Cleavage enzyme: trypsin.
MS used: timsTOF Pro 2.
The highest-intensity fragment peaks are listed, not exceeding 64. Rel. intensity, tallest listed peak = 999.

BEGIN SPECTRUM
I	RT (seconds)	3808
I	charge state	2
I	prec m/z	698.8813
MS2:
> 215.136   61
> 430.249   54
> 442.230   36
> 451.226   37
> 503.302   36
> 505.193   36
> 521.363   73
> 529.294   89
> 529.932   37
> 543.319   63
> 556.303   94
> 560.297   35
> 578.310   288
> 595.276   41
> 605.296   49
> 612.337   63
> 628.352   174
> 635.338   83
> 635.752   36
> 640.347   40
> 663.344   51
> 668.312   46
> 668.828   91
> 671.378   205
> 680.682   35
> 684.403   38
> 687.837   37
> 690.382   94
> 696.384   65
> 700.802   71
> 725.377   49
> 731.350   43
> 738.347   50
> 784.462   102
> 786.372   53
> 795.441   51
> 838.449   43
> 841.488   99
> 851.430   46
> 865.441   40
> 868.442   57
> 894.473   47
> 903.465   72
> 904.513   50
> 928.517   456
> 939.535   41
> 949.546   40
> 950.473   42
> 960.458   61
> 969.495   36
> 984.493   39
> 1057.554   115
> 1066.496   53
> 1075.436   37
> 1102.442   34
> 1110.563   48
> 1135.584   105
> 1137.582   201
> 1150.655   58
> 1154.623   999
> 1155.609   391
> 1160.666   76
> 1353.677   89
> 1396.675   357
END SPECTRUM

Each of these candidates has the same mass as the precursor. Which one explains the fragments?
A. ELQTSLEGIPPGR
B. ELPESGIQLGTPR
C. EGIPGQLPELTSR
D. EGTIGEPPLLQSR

B - ELPESGIQLGTPR.

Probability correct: 0.90
Matched peaks:
215.136 a2
430.249 y4
451.226 b4-H2O
529.294 y10 2+
543.319 y5
595.276 b6-H2O
671.378 y6
784.462 y7
841.488 y8
928.517 y9
950.473 b9-NH3
1057.554 y10
1137.582 y11-NH3
1154.623 y11